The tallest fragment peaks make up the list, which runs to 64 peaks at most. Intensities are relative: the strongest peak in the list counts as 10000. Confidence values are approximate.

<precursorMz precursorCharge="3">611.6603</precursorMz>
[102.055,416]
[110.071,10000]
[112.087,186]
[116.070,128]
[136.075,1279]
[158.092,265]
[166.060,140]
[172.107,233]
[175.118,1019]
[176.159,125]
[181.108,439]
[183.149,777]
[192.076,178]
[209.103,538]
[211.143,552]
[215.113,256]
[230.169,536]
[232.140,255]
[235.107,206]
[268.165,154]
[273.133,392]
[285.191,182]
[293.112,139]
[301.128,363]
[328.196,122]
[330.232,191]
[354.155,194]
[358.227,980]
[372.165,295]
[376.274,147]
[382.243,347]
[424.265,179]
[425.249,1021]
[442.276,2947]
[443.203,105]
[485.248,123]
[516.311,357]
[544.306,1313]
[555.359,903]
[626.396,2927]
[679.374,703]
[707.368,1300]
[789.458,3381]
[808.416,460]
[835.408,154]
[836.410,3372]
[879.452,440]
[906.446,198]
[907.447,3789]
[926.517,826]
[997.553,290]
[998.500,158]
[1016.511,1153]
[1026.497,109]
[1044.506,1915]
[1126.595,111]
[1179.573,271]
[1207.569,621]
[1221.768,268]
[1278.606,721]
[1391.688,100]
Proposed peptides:
#1 [TMT6plex]-QWYEAHYAIPIGR: 99%
Mods: a TMT 6/10/11-plex tag on the N-terminus; Chemical formula: C84[13C]4H126N21[15N]O21; Precursor error: +1.0 ppm; Share of listed intensity explained: 95%; Cleavages seen: 11 of 12; Organism: Nematostella vectensis
Fragment ions:
102.055,imm(E)
110.071,imm(H)
112.087,imm(R-NH3)
136.075,imm(Y)
158.092,y(1)-NH3
175.118,y(1)
181.108,internal AH-CO
183.149,internal IP-CO
209.103,internal AH
211.143,internal IP
215.113,y(2)-NH3
230.169,intact tag
232.140,y(2)
235.107,internal YA
268.165,internal PIG
273.133,internal HY-CO
293.112,internal YE
301.128,internal HY
328.196,y(3)-NH3
330.232,a(1)
358.227,b(1)
372.165,internal AHY
424.265,y(4)-H2O
425.249,y(4)-NH3
442.276,y(4)
443.203,internal AHYA
485.248,internal HYAI
516.311,a(2)
544.306,b(2)
555.359,y(5)
626.396,y(6)
679.374,a(3)
707.368,b(3)
789.458,y(7)
808.416,a(4)
836.410,b(4)
879.452,a(5)
907.447,b(5)
926.517,y(8)
997.553,y(9)
1016.511,a(6)
1026.497,b(6)-H2O
1044.506,b(6)
1126.595,y(10)
1179.573,a(7)
1207.569,b(7)
1278.606,b(8)
1391.688,b(9)

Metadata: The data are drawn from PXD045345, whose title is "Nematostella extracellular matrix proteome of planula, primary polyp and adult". In terms of species, the sample is from Nematostella vectensis. Sample details: material: decellularized mesoglea (extracellular matrix). Cleavage enzyme: trypsin. Run on Q Exactive.